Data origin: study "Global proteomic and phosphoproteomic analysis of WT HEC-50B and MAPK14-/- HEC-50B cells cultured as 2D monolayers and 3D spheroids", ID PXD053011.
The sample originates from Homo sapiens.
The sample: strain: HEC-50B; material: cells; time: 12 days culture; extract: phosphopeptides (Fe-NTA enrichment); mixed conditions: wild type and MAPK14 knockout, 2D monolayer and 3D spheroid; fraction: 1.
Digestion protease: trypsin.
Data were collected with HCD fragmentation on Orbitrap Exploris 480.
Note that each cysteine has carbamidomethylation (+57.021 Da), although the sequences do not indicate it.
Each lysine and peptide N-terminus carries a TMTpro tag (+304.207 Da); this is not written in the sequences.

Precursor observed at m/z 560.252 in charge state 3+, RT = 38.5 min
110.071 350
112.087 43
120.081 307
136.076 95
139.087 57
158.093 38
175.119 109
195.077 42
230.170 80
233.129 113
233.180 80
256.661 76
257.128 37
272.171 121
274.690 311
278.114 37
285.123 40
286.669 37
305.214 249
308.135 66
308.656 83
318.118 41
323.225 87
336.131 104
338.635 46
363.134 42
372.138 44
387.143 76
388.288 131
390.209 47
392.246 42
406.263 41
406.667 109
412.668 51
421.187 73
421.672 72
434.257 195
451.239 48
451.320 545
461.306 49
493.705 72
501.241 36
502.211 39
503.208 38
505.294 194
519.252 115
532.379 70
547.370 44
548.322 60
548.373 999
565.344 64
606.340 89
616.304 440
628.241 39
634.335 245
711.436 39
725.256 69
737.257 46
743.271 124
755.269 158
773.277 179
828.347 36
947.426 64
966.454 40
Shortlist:
1. EAEFS[+79.9663]DPENTR, 90%
PTMs: phosphorylation on S5 | Formula: C61[13C]7H105N16[15N]2O29P | Calculated mass: 1677.7208 Da | Explained intensity: 31% | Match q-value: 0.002 | Protein match: RNA-binding protein 20 (RBM20, Q5T481) | Residues: 872-882 | Taxon: Homo sapiens | Residues whose order the peaks leave open: F4-D6, N9-T10
Assignments: Imm-R-17 = 112.087, Imm-F = 120.081, y1-17 = 158.093, y1 = 175.119, cleaved tag = 305.214, y5(2+) = 308.656, y3 = 390.209, a1 = 406.263, b1 = 434.257, y4-18 = 501.241, b2 = 505.294, y4 = 519.252, a3 = 606.340, y5 = 616.304, b3 = 634.335, y8-98 = 947.426